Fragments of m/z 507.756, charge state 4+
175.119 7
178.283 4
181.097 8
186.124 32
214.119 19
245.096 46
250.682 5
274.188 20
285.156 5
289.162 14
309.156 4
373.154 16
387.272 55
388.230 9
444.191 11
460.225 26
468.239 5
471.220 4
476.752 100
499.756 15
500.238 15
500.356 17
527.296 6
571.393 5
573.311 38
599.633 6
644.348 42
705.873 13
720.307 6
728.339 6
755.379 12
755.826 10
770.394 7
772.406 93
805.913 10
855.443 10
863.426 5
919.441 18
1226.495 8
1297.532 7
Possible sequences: {"NVADAEDELHTFDALLVR": "fairly high, 90%"}
Modifications: none
Molecular formula: C88H138N24O31
Bonds covered: 8 of 17
Organism: Bacillus subtilis
Observed mass: 2026.995 Da
Fragment ions: 175.12: y1, 186.12: a2, 214.12: b2, 250.68: y4^2, 274.19: y2, 285.16: b3, 387.27: y3, 471.22: b5, 500.36: y4, 527.30: y9-H2O^2, 571.39: y5, 705.87: y12-H2O^2, 720.31: b13-H2O^2, 755.83: b14-H2O^2, 770.39: y13-H2O^2, 805.91: y14-H2O^2, 863.43: y15-H2O^2

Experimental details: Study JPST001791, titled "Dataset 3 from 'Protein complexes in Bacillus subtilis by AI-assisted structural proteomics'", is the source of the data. The origin of the sample is Bacillus subtilis subsp. subtilis str. 168. Sample conditions: strain: 168; material: cells, soluble proteome; treatment: in-cell crosslinking with DSSO; extract: crosslinked peptides enriched by cation exchange and size exclusion chromatography. Cleaved with trypsin. Mass spectrometer used: Orbitrap Fusion Lumos.